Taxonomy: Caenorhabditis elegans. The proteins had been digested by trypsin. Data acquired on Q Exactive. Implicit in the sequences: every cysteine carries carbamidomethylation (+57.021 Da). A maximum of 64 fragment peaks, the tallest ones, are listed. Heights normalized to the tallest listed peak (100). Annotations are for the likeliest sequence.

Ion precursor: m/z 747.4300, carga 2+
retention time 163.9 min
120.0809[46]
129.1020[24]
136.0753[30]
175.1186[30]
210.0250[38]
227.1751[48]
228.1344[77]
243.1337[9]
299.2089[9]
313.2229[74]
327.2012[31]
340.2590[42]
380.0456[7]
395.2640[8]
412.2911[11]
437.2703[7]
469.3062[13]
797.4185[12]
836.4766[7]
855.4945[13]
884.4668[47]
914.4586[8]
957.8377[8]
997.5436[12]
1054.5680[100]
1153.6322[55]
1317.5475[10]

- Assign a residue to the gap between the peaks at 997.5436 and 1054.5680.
  The two peaks differ by 57.0244; this matches glycine (G), residue mass 57.0215.

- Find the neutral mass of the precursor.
  1492.845 Da, i.e. (m/z − 1.00728) × 2.

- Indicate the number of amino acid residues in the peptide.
  A total of 14 residues.

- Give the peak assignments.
  175.1186: y1 +R, 884.4668: y7, 997.5436: y8 +L, 1054.5680: y9 +G, 1153.6322: y10 +V, 228.1344: b3 +LGG, 327.2012: int(GGIV), 120.0809: immonium F

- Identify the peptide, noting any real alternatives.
  LGGIVGLSSFFLQR
Chance of being right: 99%

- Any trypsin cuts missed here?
  No missed cleavages.